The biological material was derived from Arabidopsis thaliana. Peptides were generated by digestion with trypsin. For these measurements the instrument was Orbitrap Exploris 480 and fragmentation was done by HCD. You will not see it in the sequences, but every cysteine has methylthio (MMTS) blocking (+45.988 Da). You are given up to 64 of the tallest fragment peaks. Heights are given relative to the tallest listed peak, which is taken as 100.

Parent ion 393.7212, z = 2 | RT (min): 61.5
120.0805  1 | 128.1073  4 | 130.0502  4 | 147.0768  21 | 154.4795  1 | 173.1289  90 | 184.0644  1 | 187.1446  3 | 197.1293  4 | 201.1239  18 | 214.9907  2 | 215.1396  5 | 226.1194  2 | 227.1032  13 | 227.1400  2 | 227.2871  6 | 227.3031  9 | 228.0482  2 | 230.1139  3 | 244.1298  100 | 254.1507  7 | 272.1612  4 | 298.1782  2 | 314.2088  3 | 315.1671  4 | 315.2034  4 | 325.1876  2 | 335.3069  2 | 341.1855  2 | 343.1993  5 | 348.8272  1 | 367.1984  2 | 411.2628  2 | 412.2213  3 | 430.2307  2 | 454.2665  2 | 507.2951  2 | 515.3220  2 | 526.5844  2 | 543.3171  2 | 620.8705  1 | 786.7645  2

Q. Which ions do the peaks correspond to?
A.
m/z 130.0502: y1-NH3
m/z 147.0768: y1
m/z 173.1289: a2
m/z 187.1446: int(LT-CO)
m/z 197.1293: int(LT-H2O)
m/z 201.1239: b2
m/z 215.1396: int(LT)
m/z 226.1194: y2-H2O
m/z 227.1032: y2-NH3
m/z 230.1139: int(TGA)
m/z 244.1298: y2
m/z 254.1507: int(LTG-H2O)
m/z 272.1612: int(LTG)
m/z 314.2088: b3
m/z 315.1671: y3
m/z 343.1993: int(LTGA)
m/z 454.2665: b5-H2O
m/z 515.3220: a6
m/z 543.3171: b6

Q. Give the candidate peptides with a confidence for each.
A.
* SILTGAPQ 98%

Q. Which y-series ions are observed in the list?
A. y1, y2 and y3.